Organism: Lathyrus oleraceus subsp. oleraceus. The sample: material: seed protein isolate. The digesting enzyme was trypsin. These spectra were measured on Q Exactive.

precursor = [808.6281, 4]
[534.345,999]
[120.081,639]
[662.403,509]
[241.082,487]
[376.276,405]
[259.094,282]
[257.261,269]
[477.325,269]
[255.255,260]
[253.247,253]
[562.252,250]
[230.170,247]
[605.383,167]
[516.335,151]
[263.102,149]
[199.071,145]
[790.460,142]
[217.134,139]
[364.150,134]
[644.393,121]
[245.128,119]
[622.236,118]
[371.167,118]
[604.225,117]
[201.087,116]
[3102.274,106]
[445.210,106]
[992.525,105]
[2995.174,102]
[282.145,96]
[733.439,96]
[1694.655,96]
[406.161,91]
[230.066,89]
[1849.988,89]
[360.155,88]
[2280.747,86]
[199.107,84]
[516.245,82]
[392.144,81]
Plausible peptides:
1) (+42.01)-SEFDTNIPTTFDPFAEANAEDSGAGAGTK(+229.16) (90%)
Mods: acetylation on the N-terminus and a TMT 6/10/11-plex tag on K29; Molecular formula: C137[13C]4H208N33[15N]O53; Error: +3.2 ppm; Explained intensity: 79%; Order taken from the database: S1-E2, D4-T5, N6-E20, D21-S22
Peak annotations: 120.081 immonium F, 199.107 int PT, 201.087 int AE, 217.134 int PF-CO, 230.170 whole tag, 241.082 b2-H2O, 245.128 int PF, 259.094 b2, 263.102 int FD, 360.155 int FDP, 364.150 int FDT, 376.276 y1, 392.144 int EFD, 406.161 b3, 445.210 int PFAE, 477.325 y2, 516.245 int PFAEA, 516.335 y3-H2O, 534.345 y3, 562.252 int PTTFD, 604.225 b5-H2O, 605.383 y4, 622.236 b5, 644.393 y5-H2O, 662.403 y5, 733.439 y6, 790.460 y7, 992.525 y9